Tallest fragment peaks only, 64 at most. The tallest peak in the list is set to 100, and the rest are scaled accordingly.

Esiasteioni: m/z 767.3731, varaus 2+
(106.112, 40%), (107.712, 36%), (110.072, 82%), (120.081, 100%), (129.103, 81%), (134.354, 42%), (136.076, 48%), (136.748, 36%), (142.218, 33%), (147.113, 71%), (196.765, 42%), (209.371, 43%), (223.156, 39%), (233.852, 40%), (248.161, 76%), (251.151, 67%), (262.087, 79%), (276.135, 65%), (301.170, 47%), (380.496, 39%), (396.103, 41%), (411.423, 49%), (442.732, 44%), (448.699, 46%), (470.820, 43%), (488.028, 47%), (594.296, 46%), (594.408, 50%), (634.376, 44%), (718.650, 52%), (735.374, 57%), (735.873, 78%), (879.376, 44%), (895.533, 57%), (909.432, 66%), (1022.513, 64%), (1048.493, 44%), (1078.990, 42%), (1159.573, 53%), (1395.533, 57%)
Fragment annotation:
147.113: y(1)
248.161: y(2)
909.432: y(9)
1022.513: y(10)
1159.573: y(11)
262.087: b(2)
129.103: y(1)-H2O
735.374: parent-CH4SO++
110.072: immonium H
735.873: parent-CH4SO++ isotope
Call: NM[Oxidation]LHITDTGVGMTK (confidence 90%)
Elemental formula: C63H108N18O22S2
Calculated monoisotopic mass: 1532.7327 Da
Matched intensity: 33%
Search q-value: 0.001
Precursor neutral mass: 1532.732 Da
Order taken from the database: N1-M2, T6-M12

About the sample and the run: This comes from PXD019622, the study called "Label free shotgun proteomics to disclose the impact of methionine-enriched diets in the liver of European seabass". The sample was taken from Dicentrarchus labrax. Sample conditions: material: liver; time: 85 days of feeding. Digestion protease: trypsin. The instrument in this experiment was Q Exactive.